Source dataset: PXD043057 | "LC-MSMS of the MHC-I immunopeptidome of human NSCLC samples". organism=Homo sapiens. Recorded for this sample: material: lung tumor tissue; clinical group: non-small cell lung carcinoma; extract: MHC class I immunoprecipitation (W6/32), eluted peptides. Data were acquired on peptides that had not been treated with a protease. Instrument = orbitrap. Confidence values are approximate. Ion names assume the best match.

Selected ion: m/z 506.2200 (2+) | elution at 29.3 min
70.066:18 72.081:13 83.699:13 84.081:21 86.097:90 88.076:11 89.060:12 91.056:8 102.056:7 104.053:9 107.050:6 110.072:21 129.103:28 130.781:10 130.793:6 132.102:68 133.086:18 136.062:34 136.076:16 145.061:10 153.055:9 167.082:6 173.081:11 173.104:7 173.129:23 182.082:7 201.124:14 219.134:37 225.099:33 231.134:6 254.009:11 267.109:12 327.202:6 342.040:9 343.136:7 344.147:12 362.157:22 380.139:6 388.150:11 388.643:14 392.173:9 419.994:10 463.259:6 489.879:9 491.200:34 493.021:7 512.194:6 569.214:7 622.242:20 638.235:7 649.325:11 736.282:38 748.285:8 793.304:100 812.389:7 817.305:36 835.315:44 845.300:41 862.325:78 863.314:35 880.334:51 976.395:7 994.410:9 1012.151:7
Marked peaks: imm. L/I 86.097; imm. E 102.056; imm. M 104.053; imm. H 110.072; y1 132.102; internal-GS 145.061; y2-H2O 201.124; y2 219.134; b2 225.099; internal-HE 267.109; b3-H2O 344.147; b3 362.157; b7-H2O++ 388.150; b7-NH3++ 388.643; b4 491.200; internal-HEMN 512.194; b5 622.242; b6 736.282; b7 793.304; b8-H2O 862.325; b8-NH3 863.314; b8 880.334
Top hit: SHHEMNGSL
Est. probability: 99%
PTMs: none | Theoretical neutral mass: 1010.4240 Da | Precursor mass error: +1.5 ppm | Explained intensity: 57% | Bonds covered: 7 of 8 | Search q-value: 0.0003 | Source protein: Transducin-like enhancer protein 3 (TLE3, Q04726) | Organism: Homo sapiens